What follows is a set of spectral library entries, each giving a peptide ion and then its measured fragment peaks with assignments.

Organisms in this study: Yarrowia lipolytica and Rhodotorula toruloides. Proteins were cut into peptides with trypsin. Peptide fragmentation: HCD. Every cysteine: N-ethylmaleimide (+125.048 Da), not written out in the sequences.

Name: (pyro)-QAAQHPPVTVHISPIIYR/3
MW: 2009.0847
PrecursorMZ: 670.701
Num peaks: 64
110.069 28 imm H
136.074 9 imm Y
143.116 3
175.117 5 y1
178.318 9
185.125 3
223.154 3
249.157 12 IY-28 internal
271.138 3 AAQ internal
277.154 4 IY internal
319.160 4
371.226 3
483.211 9
491.235 17 a5
494.296 3 PPVTV internal
498.216 6
499.790 23 y8^2+
518.731 7
519.228 28 b5
533.736 5
543.646 6
561.293 10
575.291 43 b11^2+
591.839 3
610.016 3
617.837 3
631.354 4 PPVTVH internal
631.834 15 b12^2+
646.783 4
661.400 26 y5
661.789 5
664.693 8 precursor-18^3+
666.341 4 b13-18^2+
675.350 16 b13^2+
697.909 13 y12^2+
737.432 3 y13-18^2+
746.436 100 y13^2+
748.432 53 y6
763.882 17
805.952 3 y14-18^2+
812.394 5 b8
813.430 3
814.961 8 y14^2+
861.517 35 y7
863.942 7
869.928 4
875.903 3
883.422 8
890.474 3
891.468 4
895.438 6 b9-18
913.444 11 b9
920.485 5
948.945 3
968.508 3
984.522 4 a10
994.508 6 b10-18
998.577 12 y8
1006.490 4
1012.519 30 b10
1061.517 8
1062.512 13
1063.513 21
1226.585 5
ID confidence: confident

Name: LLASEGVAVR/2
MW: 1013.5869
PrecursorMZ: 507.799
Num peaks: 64
110.070 3
120.080 9
129.101 2
130.085 2
136.075 2
143.118 1 VA-28 internal
147.112 2
155.080 5
157.132 2 LA-28 internal
167.092 1
171.112 2 VA internal
173.091 3
175.118 6 y1
178.318 2
185.128 3 LA internal
185.165 1
195.087 4
199.179 50 a2
201.086 4
226.154 2
227.174 30 b2
244.164 4
268.165 2
274.186 1 y2
282.144 1
298.212 4 b3
300.155 3
304.162 1
328.198 1 y3-17
345.222 5 y3
367.236 2 b4-18
371.687 2
385.710 2 y8-18^2+
407.205 2
416.262 3
429.769 3
442.253 2 y9-18^2+
444.290 2 y4
451.259 1 y9^2+
484.241 2
498.250 3
501.313 18 y5
530.256 9
531.277 4
578.330 1
602.323 13
605.310 2
620.341 3
621.341 4
630.356 9 y6
645.278 1
699.365 2
700.343 2
715.408 9
717.387 35 y7
721.387 3
722.388 4
746.330 3
770.413 4 y8-18
788.424 100 y8
814.469 3
859.419 2
901.507 11 y9
916.436 5
ID confidence: confident

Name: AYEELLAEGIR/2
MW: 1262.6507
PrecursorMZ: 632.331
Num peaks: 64
114.392 3
136.075 41 imm Y
169.133 3
175.118 12 y1
178.324 4
183.075 5
185.164 5
197.127 3
200.102 13
207.112 83 a2
215.138 3 EL-28 internal
235.106 39 b2
241.080 4 EE-18 internal
243.134 3 EL internal
259.091 13 EE internal
265.118 3 YE-28 internal
288.202 3 y2
293.112 9 YE internal
299.170 5
345.223 23 y3
348.154 4
354.165 8 EEL-18 internal
364.149 16 b3
372.176 9 EEL internal
418.205 3
422.153 7 YEE internal
425.203 3
443.214 4
448.225 5
465.198 3 a4
467.249 4
474.266 25 y4
489.239 5
493.192 20 b4
515.231 4
531.263 4
535.237 4 YEEL internal
545.303 86 y5
561.256 5
578.279 8 a5
588.280 8
602.202 4
605.277 6
606.277 16 b5
614.300 22
620.284 6
621.282 6
658.387 100 y6
677.320 3
703.338 15
719.357 7 b6
738.861 5
771.470 57 y7
790.388 14
791.388 20
826.379 6
882.499 4 y8-18
900.513 65 y8
903.459 5
904.463 8
1011.546 9 y9-18
1029.554 93 y9
1120.551 3
1209.543 4
ID confidence: confident

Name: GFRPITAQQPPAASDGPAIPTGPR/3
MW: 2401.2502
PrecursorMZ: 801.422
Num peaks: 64
120.080 5 imm F
129.101 7
136.075 7
147.112 8
169.097 6 PA internal
178.325 14
218.149 13
228.134 5
266.149 6 PPA internal
331.233 8
337.184 4 PPAA internal
361.199 8 b3
408.142 6
500.271 9 b9^2+
512.757 8
521.761 5
527.293 39 y5
539.242 5 PPAASD internal
548.797 9 b10^2+
571.792 5
632.846 5 b12^2+
635.323 8
635.822 21
651.320 17
652.322 20
653.841 6 y14^2+
672.379 5 b6
691.864 6
692.359 10
702.366 100 y15^2+
727.888 8
743.418 8 b7
783.449 11
784.437 5
791.928 9
792.422 13
808.465 11 y8
843.482 5 a8
865.485 29 y9
871.473 15 b8
949.550 14
971.536 25 a9
980.504 10 y10
994.457 9
995.459 14
999.531 80 b9
1042.513 10
1067.542 21 y11
1094.543 8
1114.572 5 b23^2+
1138.578 11 y12
1141.568 9
1142.583 16
1209.609 5 y13
1233.686 4
1269.645 6
1270.642 15
1306.667 22 y14
1335.700 5 b13
1347.709 6
1355.734 5
1383.714 11
1403.719 23 y15
1454.750 10
ID confidence: confident